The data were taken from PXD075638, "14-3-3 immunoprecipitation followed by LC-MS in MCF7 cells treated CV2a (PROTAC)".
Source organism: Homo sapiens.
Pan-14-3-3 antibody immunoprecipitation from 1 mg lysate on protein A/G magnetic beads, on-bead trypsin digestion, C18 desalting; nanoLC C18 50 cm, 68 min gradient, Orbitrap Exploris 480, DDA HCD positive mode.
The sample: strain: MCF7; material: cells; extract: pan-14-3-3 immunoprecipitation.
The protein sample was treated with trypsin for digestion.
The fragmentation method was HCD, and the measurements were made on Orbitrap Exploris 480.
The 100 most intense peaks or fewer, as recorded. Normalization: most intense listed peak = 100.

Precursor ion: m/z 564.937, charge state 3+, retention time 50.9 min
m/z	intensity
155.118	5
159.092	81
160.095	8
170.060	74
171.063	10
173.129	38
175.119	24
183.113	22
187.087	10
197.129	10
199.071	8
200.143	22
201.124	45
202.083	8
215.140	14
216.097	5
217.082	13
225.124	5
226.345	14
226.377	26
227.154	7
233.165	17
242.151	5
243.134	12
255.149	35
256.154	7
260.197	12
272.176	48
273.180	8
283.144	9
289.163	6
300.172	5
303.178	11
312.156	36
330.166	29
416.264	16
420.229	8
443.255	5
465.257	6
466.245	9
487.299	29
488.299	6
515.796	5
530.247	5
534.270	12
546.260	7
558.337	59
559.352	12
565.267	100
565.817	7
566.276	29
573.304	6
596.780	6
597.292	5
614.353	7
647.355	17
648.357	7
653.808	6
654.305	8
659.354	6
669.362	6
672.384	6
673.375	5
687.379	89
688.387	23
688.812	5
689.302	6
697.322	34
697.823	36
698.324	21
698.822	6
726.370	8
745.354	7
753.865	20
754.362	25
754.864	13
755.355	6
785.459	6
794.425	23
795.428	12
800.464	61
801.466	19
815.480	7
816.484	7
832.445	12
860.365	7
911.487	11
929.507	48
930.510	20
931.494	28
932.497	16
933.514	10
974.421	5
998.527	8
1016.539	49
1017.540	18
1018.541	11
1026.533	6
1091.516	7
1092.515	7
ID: WLSNTC[Carbamidomethyl]HFLNC[Carbamidomethyl]LK
How sure: almost certain
Mods: carbamidomethylation on C6 and carbamidomethylation on C11
Calculated mass: 1691.7912 Da
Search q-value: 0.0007
Organism: Homo sapiens
Cleavage: one end was not made by the enzyme
Residues the ladder does not order: L12-K13
Annotation:
Imm-W 159.092
Imm-W 13C 160.095
y2+ 260.197
a2+ 272.176
a2+ 13C 273.180
b2+ 300.172
y3+ 420.229
y7++ 466.245
y4+ 534.270
y8++ 546.260
y9++ 596.780
y5+ 647.355
y5+ 13C 648.357
y10++ 653.808
y10++ 13C 654.305
y11-NH3++ 688.812
y11++ 697.322
y11++ 13C 697.823
y11++ 13C2 698.324
y11++ 13C3 698.822
y12-NH3++ 745.354
y12++ 753.865
y12++ 13C 754.362
y12++ 13C2 754.864
y6+ 794.425
y6+ 13C 795.428
y8+ 1091.516
y8+ 13C 1092.515